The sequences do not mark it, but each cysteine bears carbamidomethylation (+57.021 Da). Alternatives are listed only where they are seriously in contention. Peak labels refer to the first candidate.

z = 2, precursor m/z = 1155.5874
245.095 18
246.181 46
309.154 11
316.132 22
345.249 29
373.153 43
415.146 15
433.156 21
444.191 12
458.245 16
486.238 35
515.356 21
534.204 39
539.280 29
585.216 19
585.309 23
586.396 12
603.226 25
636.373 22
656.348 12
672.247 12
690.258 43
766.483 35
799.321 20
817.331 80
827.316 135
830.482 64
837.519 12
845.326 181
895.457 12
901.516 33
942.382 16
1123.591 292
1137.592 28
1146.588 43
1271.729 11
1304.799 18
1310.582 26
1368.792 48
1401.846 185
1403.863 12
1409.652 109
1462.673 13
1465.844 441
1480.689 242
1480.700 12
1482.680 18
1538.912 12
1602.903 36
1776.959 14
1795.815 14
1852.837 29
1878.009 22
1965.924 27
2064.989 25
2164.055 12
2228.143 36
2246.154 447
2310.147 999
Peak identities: 246.181 is y2; 345.249 is y3; 515.356 is y5; 586.396 is y6; 830.482 is y8; 901.516 is y9; 1271.729 is y13; 636.373 is y13^2+; 1368.792 is y14; 1465.844 is y15; 1602.903 is y16; 1776.959 is y18; 1878.009 is y19; 433.156 is b4; 534.204 is b5; 845.326 is b8; 942.382 is b9; 1310.582 is b13; 1409.652 is b14; 1480.689 is b15; 1795.815 is b18; 1852.837 is b19; 1965.924 is b20; 2064.989 is b21; 2164.055 is b22; 766.483 is y8-CH4SO; 837.519 is y9-CH4SO; 1304.799 is y14-CH4SO; 1401.846 is y15-CH4SO; 1538.912 is y16-CH4SO; 415.146 is b4-H2O; 603.226 is b6-H2O; 690.258 is b7-H2O; 827.316 is b8-H2O; 1462.673 is b15-H2O; 817.331 is a8; 1123.591 is p-CH4SO^2+; 1146.588 is p-H2O^2+; 245.095 is internal-PM[Oxidation]; 316.132 is internal-APM[Oxidation]; 373.153 is internal-PM[Oxidation]AG; 486.238 is internal-PM[Oxidation]AGL; 585.309 is internal-PM[Oxidation]AGLV
Call: TSS[Formyl]ETSSHPPGTIVAPM[Oxidation]AGLVVK - 25%; or TS[Formyl]SETSSHPPGTIVAPM[Oxidation]AGLVVK - 25%; or [Formyl]-TSSETSSHPPGTIVAPM[Oxidation]AGLVVK - 25%; or T[Formyl]SSETSSHPPGTIVAPM[Oxidation]AGLVVK - 15%
The peaks do not settle the modification site.
Neutral mass: 2309.160 Da

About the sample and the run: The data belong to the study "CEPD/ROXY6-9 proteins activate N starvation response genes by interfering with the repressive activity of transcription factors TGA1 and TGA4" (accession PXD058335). The sample is from Arabidopsis thaliana. Sample conditions: strain: Col-0; material: root; treatment: biotin 150 µM, 1 h; extract: streptavidin pull-down of biotinylated proteins. For digestion, trypsin was used. Data were collected on Q Exactive HF. Charge deconvolution was applied to those fragments whose charge was readable.